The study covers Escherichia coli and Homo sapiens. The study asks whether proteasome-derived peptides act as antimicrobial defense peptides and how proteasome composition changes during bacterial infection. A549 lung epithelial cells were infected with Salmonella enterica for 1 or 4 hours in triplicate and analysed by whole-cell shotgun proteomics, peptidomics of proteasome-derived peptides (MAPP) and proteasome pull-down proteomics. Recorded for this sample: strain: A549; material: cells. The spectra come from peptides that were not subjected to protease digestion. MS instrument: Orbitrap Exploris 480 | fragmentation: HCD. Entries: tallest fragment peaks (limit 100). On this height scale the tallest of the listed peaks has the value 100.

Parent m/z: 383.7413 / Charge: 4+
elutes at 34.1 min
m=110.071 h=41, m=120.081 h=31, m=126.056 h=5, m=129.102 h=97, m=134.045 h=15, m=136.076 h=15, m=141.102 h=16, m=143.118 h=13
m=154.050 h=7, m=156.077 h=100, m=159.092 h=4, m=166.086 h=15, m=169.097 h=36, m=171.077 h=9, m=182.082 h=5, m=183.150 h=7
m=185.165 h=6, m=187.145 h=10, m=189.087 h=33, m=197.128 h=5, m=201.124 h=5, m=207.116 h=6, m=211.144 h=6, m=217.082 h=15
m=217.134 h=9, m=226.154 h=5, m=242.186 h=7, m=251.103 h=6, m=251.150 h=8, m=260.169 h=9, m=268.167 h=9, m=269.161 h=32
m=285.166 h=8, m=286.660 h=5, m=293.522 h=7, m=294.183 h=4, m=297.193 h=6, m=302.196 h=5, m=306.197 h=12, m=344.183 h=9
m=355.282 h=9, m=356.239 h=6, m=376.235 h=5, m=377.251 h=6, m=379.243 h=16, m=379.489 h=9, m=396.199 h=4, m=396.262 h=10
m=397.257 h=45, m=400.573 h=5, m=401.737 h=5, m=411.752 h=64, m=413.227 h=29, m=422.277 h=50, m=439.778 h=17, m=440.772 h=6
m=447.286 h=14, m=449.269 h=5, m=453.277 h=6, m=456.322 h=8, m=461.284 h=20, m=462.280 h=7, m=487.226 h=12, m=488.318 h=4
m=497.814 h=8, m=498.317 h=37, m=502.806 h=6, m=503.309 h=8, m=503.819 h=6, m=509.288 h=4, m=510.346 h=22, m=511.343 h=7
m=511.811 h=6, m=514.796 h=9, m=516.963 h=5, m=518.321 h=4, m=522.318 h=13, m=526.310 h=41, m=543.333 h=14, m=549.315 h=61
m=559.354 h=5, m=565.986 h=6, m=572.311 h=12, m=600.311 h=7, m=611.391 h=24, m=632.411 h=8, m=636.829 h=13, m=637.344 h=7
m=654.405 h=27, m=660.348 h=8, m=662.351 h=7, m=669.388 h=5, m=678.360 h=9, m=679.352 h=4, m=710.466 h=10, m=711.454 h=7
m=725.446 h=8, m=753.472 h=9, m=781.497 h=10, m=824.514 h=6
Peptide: RQQIKPAVTIKLH (high)
Modified residues: none
Precursor mass error: +0.2 ppm
Intensity explained: 50%
Cleavages seen: 11 of 12
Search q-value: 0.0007
Source protein: COMM domain-containing protein 2 (COMMD2, Q86X83)
Precursor neutral mass: 1530.936 Da
Residues the ladder does not order: R1-Q2
Fragment ions:
156.077  y1 +H
269.161  y2 +L
397.257  y3 +K
510.346  y4 +I
611.391  y5 +T
306.197  y5^2
710.466  y6 +V
781.497  y7 +A
439.778  y8^2 +P
293.522  y8^3
503.819  y9^2 +K
285.166  b2 +RQ
413.227  b3 +Q
207.116  b3^2
526.310  b4 +I
654.405  b5 +K
376.235  b6^2 +P
411.752  b7^2 +A
461.284  b8^2 +V
511.811  b9^2 +T
379.243  b10^3 +I
251.150  y2-H2O
297.193  y5-H2O^2
396.199  b3-NH3
509.288  b4-NH3
502.806  b9-H2O^2
559.354  b10-H2O^2
498.317  a4
379.489  parent-NH3^4
141.102  internal-PA-CO
169.097  internal-PA
201.124  internal-VT
226.154  internal-KP
242.186  internal-IK
268.167  internal-PAV
396.262  internal-KPAV
456.322  internal-TIKL
110.071  Imm-H